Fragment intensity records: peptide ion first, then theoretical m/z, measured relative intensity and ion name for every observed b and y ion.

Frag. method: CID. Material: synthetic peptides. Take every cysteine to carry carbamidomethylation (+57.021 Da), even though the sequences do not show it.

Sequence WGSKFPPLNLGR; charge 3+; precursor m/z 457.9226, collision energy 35
peak_mz = 173.116 | rel = 24 | annotation = y3^2+
peak_mz = 175.119 | rel = 64 | annotation = y1
peak_mz = 230.121 | rel = 95 | annotation = b4^2+
peak_mz = 230.137 | rel = 95 | annotation = y4^2+
peak_mz = 232.140 | rel = 231 | annotation = y2
peak_mz = 244.108 | rel = 72 | annotation = b2
peak_mz = 303.655 | rel = 9 | annotation = b5^2+
peak_mz = 331.140 | rel = 24 | annotation = b3
peak_mz = 335.206 | rel = 89 | annotation = y6^2+
peak_mz = 345.224 | rel = 315 | annotation = y3
peak_mz = 352.182 | rel = 116 | annotation = b6^2+
peak_mz = 383.732 | rel = 1000 | annotation = y7^2+
peak_mz = 400.708 | rel = 185 | annotation = b7^2+
peak_mz = 457.250 | rel = 9 | annotation = b8^2+
peak_mz = 457.266 | rel = 9 | annotation = y8^2+
peak_mz = 459.235 | rel = 485 | annotation = b4
peak_mz = 459.267 | rel = 485 | annotation = y4
peak_mz = 514.272 | rel = 77 | annotation = b9^2+
peak_mz = 521.314 | rel = 52 | annotation = y9^2+
peak_mz = 564.830 | rel = 422 | annotation = y10^2+
peak_mz = 570.814 | rel = 63 | annotation = b10^2+
peak_mz = 572.352 | rel = 446 | annotation = y5
peak_mz = 593.341 | rel = 862 | annotation = y11^2+
peak_mz = 599.324 | rel = 49 | annotation = b11^2+
peak_mz = 606.303 | rel = 77 | annotation = b5
peak_mz = 669.404 | rel = 626 | annotation = y6
peak_mz = 703.356 | rel = 31 | annotation = b6
peak_mz = 766.457 | rel = 84 | annotation = y7
peak_mz = 800.409 | rel = 9 | annotation = b7
peak_mz = 913.493 | rel = 40 | annotation = b8
peak_mz = 913.525 | rel = 40 | annotation = y8
peak_mz = 1027.536 | rel = 2 | annotation = b9

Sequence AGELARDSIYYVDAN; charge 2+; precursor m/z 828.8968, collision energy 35
peak_mz = 258.108 | rel = 4 | annotation = b3
peak_mz = 319.125 | rel = 63 | annotation = y3
peak_mz = 357.182 | rel = 2 | annotation = b7^2+
peak_mz = 371.193 | rel = 9 | annotation = b4
peak_mz = 418.193 | rel = 84 | annotation = y4
peak_mz = 442.230 | rel = 13 | annotation = b5
peak_mz = 457.241 | rel = 6 | annotation = b9^2+
peak_mz = 538.772 | rel = 64 | annotation = b10^2+
peak_mz = 581.257 | rel = 167 | annotation = y5
peak_mz = 598.331 | rel = 58 | annotation = b6
peak_mz = 608.286 | rel = 13 | annotation = y10^2+
peak_mz = 620.304 | rel = 460 | annotation = b11^2+
peak_mz = 669.838 | rel = 569 | annotation = b12^2+
peak_mz = 700.346 | rel = 16 | annotation = y12^2+
peak_mz = 713.358 | rel = 184 | annotation = b7
peak_mz = 727.352 | rel = 1000 | annotation = b13^2+
peak_mz = 744.320 | rel = 280 | annotation = y6
peak_mz = 762.870 | rel = 430 | annotation = b14^2+
peak_mz = 764.868 | rel = 20 | annotation = y13^2+
peak_mz = 793.378 | rel = 28 | annotation = y14^2+
peak_mz = 800.390 | rel = 85 | annotation = b8
peak_mz = 857.404 | rel = 19 | annotation = y7
peak_mz = 913.474 | rel = 941 | annotation = b9
peak_mz = 944.436 | rel = 11 | annotation = y8
peak_mz = 1059.463 | rel = 16 | annotation = y9
peak_mz = 1076.537 | rel = 827 | annotation = b10
peak_mz = 1215.564 | rel = 13 | annotation = y10
peak_mz = 1239.600 | rel = 565 | annotation = b11
peak_mz = 1286.601 | rel = 11 | annotation = y11
peak_mz = 1338.669 | rel = 427 | annotation = b12
peak_mz = 1399.685 | rel = 1 | annotation = y12
peak_mz = 1453.696 | rel = 20 | annotation = b13
peak_mz = 1524.733 | rel = 1 | annotation = b14

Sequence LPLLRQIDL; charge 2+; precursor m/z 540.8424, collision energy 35
peak_mz = 211.144 | rel = 86 | annotation = b2
peak_mz = 247.129 | rel = 124 | annotation = y2
peak_mz = 297.210 | rel = 2 | annotation = b5^2+
peak_mz = 324.228 | rel = 86 | annotation = b3
peak_mz = 360.213 | rel = 10 | annotation = y3
peak_mz = 361.240 | rel = 77 | annotation = b6^2+
peak_mz = 379.232 | rel = 1 | annotation = y6^2+
peak_mz = 417.782 | rel = 71 | annotation = b7^2+
peak_mz = 435.774 | rel = 53 | annotation = y7^2+
peak_mz = 437.312 | rel = 35 | annotation = b4
peak_mz = 475.295 | rel = 763 | annotation = b8^2+
peak_mz = 484.300 | rel = 1000 | annotation = y8^2+
peak_mz = 488.271 | rel = 16 | annotation = y4
peak_mz = 593.413 | rel = 43 | annotation = b5
peak_mz = 644.373 | rel = 158 | annotation = y5
peak_mz = 721.472 | rel = 97 | annotation = b6
peak_mz = 757.457 | rel = 164 | annotation = y6
peak_mz = 834.556 | rel = 230 | annotation = b7
peak_mz = 870.541 | rel = 219 | annotation = y7
peak_mz = 949.583 | rel = 54 | annotation = b8
peak_mz = 967.594 | rel = 79 | annotation = y8

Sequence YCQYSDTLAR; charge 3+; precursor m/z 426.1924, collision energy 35
peak_mz = 175.119 | rel = 40 | annotation = y1
peak_mz = 180.124 | rel = 13 | annotation = y3^2+
peak_mz = 230.648 | rel = 13 | annotation = y4^2+
peak_mz = 246.156 | rel = 224 | annotation = y2
peak_mz = 288.161 | rel = 12 | annotation = y5^2+
peak_mz = 324.101 | rel = 338 | annotation = b2
peak_mz = 359.240 | rel = 56 | annotation = y3
peak_mz = 452.160 | rel = 218 | annotation = b3
peak_mz = 460.288 | rel = 184 | annotation = y4
peak_mz = 477.238 | rel = 7 | annotation = y8^2+
peak_mz = 557.253 | rel = 1000 | annotation = y9^2+
peak_mz = 575.315 | rel = 34 | annotation = y5
peak_mz = 615.223 | rel = 494 | annotation = b4
peak_mz = 662.347 | rel = 3 | annotation = y6
peak_mz = 702.255 | rel = 63 | annotation = b5
peak_mz = 817.282 | rel = 8 | annotation = b6
peak_mz = 918.330 | rel = 3 | annotation = b7

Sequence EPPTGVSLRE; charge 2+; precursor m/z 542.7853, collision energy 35
peak_mz = 227.103 | rel = 27 | annotation = b2
peak_mz = 302.177 | rel = 4 | annotation = y5^2+
peak_mz = 304.162 | rel = 182 | annotation = y2
peak_mz = 324.155 | rel = 4 | annotation = b3
peak_mz = 381.211 | rel = 4 | annotation = y7^2+
peak_mz = 417.246 | rel = 74 | annotation = y3
peak_mz = 425.203 | rel = 6 | annotation = b4
peak_mz = 429.738 | rel = 301 | annotation = y8^2+
peak_mz = 469.259 | rel = 1000 | annotation = b9^2+
peak_mz = 478.264 | rel = 33 | annotation = y9^2+
peak_mz = 482.225 | rel = 8 | annotation = b5
peak_mz = 504.278 | rel = 276 | annotation = y4
peak_mz = 581.293 | rel = 6 | annotation = b6
peak_mz = 603.346 | rel = 58 | annotation = y5
peak_mz = 660.367 | rel = 80 | annotation = y6
peak_mz = 668.325 | rel = 12 | annotation = b7
peak_mz = 761.415 | rel = 15 | annotation = y7
peak_mz = 781.409 | rel = 5 | annotation = b8
peak_mz = 858.468 | rel = 85 | annotation = y8
peak_mz = 937.510 | rel = 19 | annotation = b9
peak_mz = 955.521 | rel = 1 | annotation = y9

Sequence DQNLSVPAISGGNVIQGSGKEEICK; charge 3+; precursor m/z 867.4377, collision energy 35
peak_mz = 244.093 | rel = 2 | annotation = b2
peak_mz = 275.139 | rel = 3 | annotation = y4^2+
peak_mz = 307.143 | rel = 1 | annotation = y2
peak_mz = 358.136 | rel = 22 | annotation = b3
peak_mz = 420.228 | rel = 3 | annotation = y3
peak_mz = 471.220 | rel = 58 | annotation = b4
peak_mz = 504.245 | rel = 7 | annotation = y9^2+
peak_mz = 549.270 | rel = 2 | annotation = y4
peak_mz = 558.252 | rel = 14 | annotation = b5
peak_mz = 568.274 | rel = 3 | annotation = y10^2+
peak_mz = 624.816 | rel = 11 | annotation = y11^2+
peak_mz = 657.320 | rel = 47 | annotation = b6
peak_mz = 674.350 | rel = 4 | annotation = y12^2+
peak_mz = 678.313 | rel = 6 | annotation = y5
peak_mz = 731.372 | rel = 2 | annotation = y13^2+
peak_mz = 754.373 | rel = 17 | annotation = b7
peak_mz = 759.883 | rel = 10 | annotation = y14^2+
peak_mz = 788.393 | rel = 19 | annotation = y15^2+
peak_mz = 806.408 | rel = 9 | annotation = y6
peak_mz = 825.410 | rel = 32 | annotation = b8
peak_mz = 831.909 | rel = 71 | annotation = y16^2+
peak_mz = 888.451 | rel = 18 | annotation = y17^2+
peak_mz = 923.970 | rel = 19 | annotation = y18^2+
peak_mz = 938.494 | rel = 13 | annotation = b9
peak_mz = 972.496 | rel = 1000 | annotation = y19^2+
peak_mz = 1007.483 | rel = 15 | annotation = y9
peak_mz = 1022.031 | rel = 180 | annotation = y20^2+
peak_mz = 1025.526 | rel = 8 | annotation = b10
peak_mz = 1065.547 | rel = 615 | annotation = y21^2+
peak_mz = 1082.548 | rel = 4 | annotation = b11
peak_mz = 1091.043 | rel = 1 | annotation = b22^2+
peak_mz = 1122.089 | rel = 90 | annotation = y22^2+
peak_mz = 1135.541 | rel = 2 | annotation = y10
peak_mz = 1139.569 | rel = 3 | annotation = b12
peak_mz = 1147.585 | rel = 7 | annotation = b23^2+
peak_mz = 1179.110 | rel = 142 | annotation = y23^2+
peak_mz = 1227.600 | rel = 14 | annotation = b24^2+
peak_mz = 1243.139 | rel = 2 | annotation = y24^2+
peak_mz = 1352.680 | rel = 3 | annotation = b14
peak_mz = 1465.765 | rel = 2 | annotation = b15
peak_mz = 1518.758 | rel = 1 | annotation = y14
peak_mz = 1737.877 | rel = 1 | annotation = b18

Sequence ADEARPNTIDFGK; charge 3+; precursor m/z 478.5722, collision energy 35
peak_mz = 147.113 | rel = 6 | annotation = y1
peak_mz = 176.105 | rel = 39 | annotation = y3^2+
peak_mz = 187.071 | rel = 123 | annotation = b2
peak_mz = 204.134 | rel = 4 | annotation = y2
peak_mz = 272.130 | rel = 4 | annotation = b5^2+
peak_mz = 290.160 | rel = 10 | annotation = y5^2+
peak_mz = 316.114 | rel = 36 | annotation = b3
peak_mz = 340.684 | rel = 17 | annotation = y6^2+
peak_mz = 351.203 | rel = 49 | annotation = y3
peak_mz = 377.678 | rel = 17 | annotation = b7^2+
peak_mz = 387.151 | rel = 48 | annotation = b4
peak_mz = 428.201 | rel = 26 | annotation = b8^2+
peak_mz = 446.232 | rel = 60 | annotation = y8^2+
peak_mz = 524.283 | rel = 130 | annotation = y9^2+
peak_mz = 542.257 | rel = 47 | annotation = b10^2+
peak_mz = 543.252 | rel = 41 | annotation = b5
peak_mz = 559.801 | rel = 324 | annotation = y10^2+
peak_mz = 579.314 | rel = 39 | annotation = y5
peak_mz = 615.791 | rel = 214 | annotation = b11^2+
peak_mz = 624.323 | rel = 1000 | annotation = y11^2+
peak_mz = 640.305 | rel = 9 | annotation = b6
peak_mz = 644.302 | rel = 136 | annotation = b12^2+
peak_mz = 680.361 | rel = 12 | annotation = y6
peak_mz = 681.836 | rel = 161 | annotation = y12^2+
peak_mz = 754.348 | rel = 2 | annotation = b7
peak_mz = 794.404 | rel = 1 | annotation = y7
peak_mz = 855.396 | rel = 12 | annotation = b8
peak_mz = 891.457 | rel = 7 | annotation = y8
peak_mz = 968.480 | rel = 1 | annotation = b9

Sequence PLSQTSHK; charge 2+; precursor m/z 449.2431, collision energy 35
peak_mz = 147.113 | rel = 43 | annotation = y1
peak_mz = 211.144 | rel = 230 | annotation = b2
peak_mz = 284.172 | rel = 23 | annotation = y2
peak_mz = 298.176 | rel = 48 | annotation = b3
peak_mz = 300.659 | rel = 10 | annotation = y5^2+
peak_mz = 344.175 | rel = 43 | annotation = y6^2+
peak_mz = 371.204 | rel = 57 | annotation = y3
peak_mz = 376.190 | rel = 76 | annotation = b7^2+
peak_mz = 400.717 | rel = 71 | annotation = y7^2+
peak_mz = 426.235 | rel = 58 | annotation = b4
peak_mz = 472.251 | rel = 75 | annotation = y4
peak_mz = 527.282 | rel = 18 | annotation = b5
peak_mz = 600.310 | rel = 62 | annotation = y5
peak_mz = 614.314 | rel = 12 | annotation = b6
peak_mz = 687.342 | rel = 1000 | annotation = y6
peak_mz = 751.373 | rel = 176 | annotation = b7
peak_mz = 800.426 | rel = 131 | annotation = y7

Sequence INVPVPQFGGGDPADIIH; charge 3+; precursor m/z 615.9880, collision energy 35
peak_mz = 228.134 | rel = 39 | annotation = b2
peak_mz = 249.140 | rel = 8 | annotation = y4^2+
peak_mz = 269.161 | rel = 9 | annotation = y2
peak_mz = 327.203 | rel = 65 | annotation = b3
peak_mz = 333.184 | rel = 66 | annotation = y6^2+
peak_mz = 382.245 | rel = 10 | annotation = y3
peak_mz = 390.698 | rel = 24 | annotation = y7^2+
peak_mz = 419.209 | rel = 12 | annotation = y8^2+
peak_mz = 424.255 | rel = 31 | annotation = b4
peak_mz = 447.719 | rel = 25 | annotation = y9^2+
peak_mz = 476.230 | rel = 87 | annotation = y10^2+
peak_mz = 497.272 | rel = 28 | annotation = y4
peak_mz = 523.324 | rel = 383 | annotation = b5
peak_mz = 549.764 | rel = 110 | annotation = y11^2+
peak_mz = 568.309 | rel = 85 | annotation = y5
peak_mz = 620.377 | rel = 10 | annotation = b6
peak_mz = 662.320 | rel = 1000 | annotation = y13^2+
peak_mz = 665.362 | rel = 180 | annotation = y6
peak_mz = 711.854 | rel = 67 | annotation = y14^2+
peak_mz = 748.435 | rel = 100 | annotation = b7
peak_mz = 760.381 | rel = 218 | annotation = y15^2+
peak_mz = 780.389 | rel = 54 | annotation = y7
peak_mz = 809.915 | rel = 701 | annotation = y16^2+
peak_mz = 837.410 | rel = 77 | annotation = y8
peak_mz = 866.936 | rel = 15 | annotation = y17^2+
peak_mz = 894.432 | rel = 48 | annotation = y9
peak_mz = 895.504 | rel = 50 | annotation = b8
peak_mz = 951.453 | rel = 47 | annotation = y10
peak_mz = 952.525 | rel = 38 | annotation = b9
peak_mz = 1009.547 | rel = 7 | annotation = b10
peak_mz = 1066.568 | rel = 6 | annotation = b11
peak_mz = 1098.521 | rel = 12 | annotation = y11
peak_mz = 1181.595 | rel = 22 | annotation = b12
peak_mz = 1278.648 | rel = 2 | annotation = b13
peak_mz = 1349.685 | rel = 1 | annotation = b14
peak_mz = 1422.701 | rel = 2 | annotation = y14

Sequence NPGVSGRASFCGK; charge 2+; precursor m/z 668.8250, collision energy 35
peak_mz = 204.134 | rel = 19 | annotation = y2
peak_mz = 212.103 | rel = 34 | annotation = b2
peak_mz = 269.124 | rel = 66 | annotation = b3
peak_mz = 335.155 | rel = 3 | annotation = y6^2+
peak_mz = 364.165 | rel = 85 | annotation = y3
peak_mz = 368.193 | rel = 46 | annotation = b4
peak_mz = 370.196 | rel = 4 | annotation = b8^2+
peak_mz = 413.205 | rel = 5 | annotation = y7^2+
peak_mz = 413.712 | rel = 5 | annotation = b9^2+
peak_mz = 441.716 | rel = 9 | annotation = y8^2+
peak_mz = 455.225 | rel = 19 | annotation = b5
peak_mz = 485.232 | rel = 28 | annotation = y9^2+
peak_mz = 487.246 | rel = 10 | annotation = b10^2+
peak_mz = 511.233 | rel = 76 | annotation = y4
peak_mz = 512.246 | rel = 24 | annotation = b6
peak_mz = 534.766 | rel = 55 | annotation = y10^2+
peak_mz = 563.277 | rel = 266 | annotation = y11^2+
peak_mz = 567.261 | rel = 27 | annotation = b11^2+
peak_mz = 595.772 | rel = 42 | annotation = b12^2+
peak_mz = 598.265 | rel = 56 | annotation = y5
peak_mz = 611.803 | rel = 1000 | annotation = y12^2+
peak_mz = 739.385 | rel = 38 | annotation = b8
peak_mz = 825.404 | rel = 18 | annotation = y7
peak_mz = 826.417 | rel = 66 | annotation = b9
peak_mz = 882.425 | rel = 122 | annotation = y8
peak_mz = 969.457 | rel = 430 | annotation = y9
peak_mz = 973.485 | rel = 121 | annotation = b10
peak_mz = 1068.526 | rel = 101 | annotation = y10
peak_mz = 1125.547 | rel = 86 | annotation = y11
peak_mz = 1133.516 | rel = 85 | annotation = b11
peak_mz = 1190.537 | rel = 55 | annotation = b12
peak_mz = 1222.600 | rel = 3 | annotation = y12

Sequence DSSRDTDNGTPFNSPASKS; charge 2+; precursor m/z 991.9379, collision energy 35
peak_mz = 290.098 | rel = 1 | annotation = b3
peak_mz = 321.177 | rel = 11 | annotation = y3
peak_mz = 392.214 | rel = 4 | annotation = y4
peak_mz = 446.199 | rel = 35 | annotation = b4
peak_mz = 489.267 | rel = 95 | annotation = y5
peak_mz = 518.259 | rel = 3 | annotation = y10^2+
peak_mz = 525.210 | rel = 4 | annotation = b10^2+
peak_mz = 561.226 | rel = 72 | annotation = b5
peak_mz = 573.737 | rel = 1 | annotation = b11^2+
peak_mz = 576.299 | rel = 48 | annotation = y6
peak_mz = 647.271 | rel = 6 | annotation = b12^2+
peak_mz = 661.305 | rel = 5 | annotation = y13^2+
peak_mz = 662.274 | rel = 80 | annotation = b6
peak_mz = 690.342 | rel = 46 | annotation = y7
peak_mz = 704.292 | rel = 7 | annotation = b13^2+
peak_mz = 747.808 | rel = 7 | annotation = b14^2+
peak_mz = 769.342 | rel = 13 | annotation = y15^2+
peak_mz = 777.301 | rel = 488 | annotation = b7
peak_mz = 796.335 | rel = 19 | annotation = b15^2+
peak_mz = 831.853 | rel = 5 | annotation = b16^2+
peak_mz = 837.410 | rel = 15 | annotation = y8
peak_mz = 847.392 | rel = 29 | annotation = y16^2+
peak_mz = 875.369 | rel = 22 | annotation = b17^2+
peak_mz = 890.908 | rel = 44 | annotation = y17^2+
peak_mz = 891.344 | rel = 90 | annotation = b8
peak_mz = 934.424 | rel = 1000 | annotation = y18^2+
peak_mz = 934.463 | rel = 1000 | annotation = y9
peak_mz = 939.417 | rel = 66 | annotation = b18^2+
peak_mz = 948.365 | rel = 95 | annotation = b9
peak_mz = 1035.510 | rel = 20 | annotation = y10
peak_mz = 1049.413 | rel = 413 | annotation = b10
peak_mz = 1092.532 | rel = 52 | annotation = y11
peak_mz = 1146.466 | rel = 8 | annotation = b11
peak_mz = 1206.575 | rel = 356 | annotation = y12
peak_mz = 1293.534 | rel = 107 | annotation = b12
peak_mz = 1321.602 | rel = 19 | annotation = y13
peak_mz = 1407.577 | rel = 118 | annotation = b13
peak_mz = 1422.650 | rel = 56 | annotation = y14
peak_mz = 1494.609 | rel = 150 | annotation = b14
peak_mz = 1537.677 | rel = 14 | annotation = y15
peak_mz = 1591.662 | rel = 1 | annotation = b15
peak_mz = 1662.699 | rel = 59 | annotation = b16
peak_mz = 1749.731 | rel = 29 | annotation = b17

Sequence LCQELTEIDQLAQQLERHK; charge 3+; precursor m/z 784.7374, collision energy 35
peak_mz = 274.122 | rel = 213 | annotation = b2
peak_mz = 284.172 | rel = 5 | annotation = y2
peak_mz = 285.161 | rel = 3 | annotation = y4^2+
peak_mz = 402.181 | rel = 51 | annotation = b3
peak_mz = 405.733 | rel = 2 | annotation = y6^2+
peak_mz = 440.273 | rel = 35 | annotation = y3
peak_mz = 505.281 | rel = 10 | annotation = y8^2+
peak_mz = 531.223 | rel = 93 | annotation = b4
peak_mz = 561.823 | rel = 9 | annotation = y9^2+
peak_mz = 569.315 | rel = 10 | annotation = y4
peak_mz = 625.852 | rel = 108 | annotation = y10^2+
peak_mz = 644.307 | rel = 69 | annotation = b5
peak_mz = 682.399 | rel = 40 | annotation = y5
peak_mz = 683.365 | rel = 94 | annotation = y11^2+
peak_mz = 739.907 | rel = 160 | annotation = y12^2+
peak_mz = 745.355 | rel = 30 | annotation = b6
peak_mz = 804.429 | rel = 241 | annotation = y13^2+
peak_mz = 810.458 | rel = 8 | annotation = y6
peak_mz = 854.952 | rel = 908 | annotation = y14^2+
peak_mz = 874.398 | rel = 15 | annotation = b7
peak_mz = 911.495 | rel = 677 | annotation = y15^2+
peak_mz = 938.517 | rel = 13 | annotation = y7
peak_mz = 976.016 | rel = 1000 | annotation = y16^2+
peak_mz = 987.482 | rel = 17 | annotation = b8
peak_mz = 1009.554 | rel = 7 | annotation = y8
peak_mz = 1102.509 | rel = 19 | annotation = b9
peak_mz = 1103.550 | rel = 30 | annotation = b18^2+
peak_mz = 1120.060 | rel = 151 | annotation = y18^2+
peak_mz = 1122.638 | rel = 5 | annotation = y9
peak_mz = 1230.567 | rel = 5 | annotation = b10
peak_mz = 1250.696 | rel = 14 | annotation = y10
peak_mz = 1343.651 | rel = 7 | annotation = b11
peak_mz = 1365.723 | rel = 1 | annotation = y11
peak_mz = 1414.688 | rel = 5 | annotation = b12
peak_mz = 1478.807 | rel = 2 | annotation = y12
peak_mz = 1821.982 | rel = 1 | annotation = y15
peak_mz = 1912.932 | rel = 1 | annotation = b16

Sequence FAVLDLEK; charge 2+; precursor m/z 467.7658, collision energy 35
peak_mz = 147.113 | rel = 4 | annotation = y1
peak_mz = 219.113 | rel = 424 | annotation = b2
peak_mz = 276.155 | rel = 8 | annotation = y2
peak_mz = 309.179 | rel = 1 | annotation = y5^2+
peak_mz = 318.181 | rel = 132 | annotation = b3
peak_mz = 358.713 | rel = 38 | annotation = y6^2+
peak_mz = 389.239 | rel = 32 | annotation = y3
peak_mz = 431.265 | rel = 38 | annotation = b4
peak_mz = 504.266 | rel = 110 | annotation = y4
peak_mz = 546.292 | rel = 18 | annotation = b5
peak_mz = 617.350 | rel = 444 | annotation = y5
peak_mz = 659.376 | rel = 5 | annotation = b6
peak_mz = 716.419 | rel = 1000 | annotation = y6
peak_mz = 787.456 | rel = 93 | annotation = y7
peak_mz = 788.419 | rel = 55 | annotation = b7

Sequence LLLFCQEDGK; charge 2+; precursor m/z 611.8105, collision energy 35
peak_mz = 204.134 | rel = 53 | annotation = y2
peak_mz = 227.175 | rel = 382 | annotation = b2
peak_mz = 288.635 | rel = 1 | annotation = y5^2+
peak_mz = 319.161 | rel = 68 | annotation = y3
peak_mz = 340.259 | rel = 202 | annotation = b3
peak_mz = 368.650 | rel = 12 | annotation = y6^2+
peak_mz = 442.184 | rel = 49 | annotation = y7^2+
peak_mz = 448.204 | rel = 66 | annotation = y4
peak_mz = 487.328 | rel = 75 | annotation = b4
peak_mz = 498.726 | rel = 785 | annotation = y8^2+
peak_mz = 555.268 | rel = 60 | annotation = y9^2+
peak_mz = 576.262 | rel = 114 | annotation = y5
peak_mz = 647.359 | rel = 38 | annotation = b5
peak_mz = 736.293 | rel = 555 | annotation = y6
peak_mz = 775.417 | rel = 38 | annotation = b6
peak_mz = 883.361 | rel = 939 | annotation = y7
peak_mz = 904.460 | rel = 51 | annotation = b7
peak_mz = 996.445 | rel = 1000 | annotation = y8
peak_mz = 1019.487 | rel = 118 | annotation = b8
peak_mz = 1076.508 | rel = 18 | annotation = b9
peak_mz = 1109.530 | rel = 32 | annotation = y9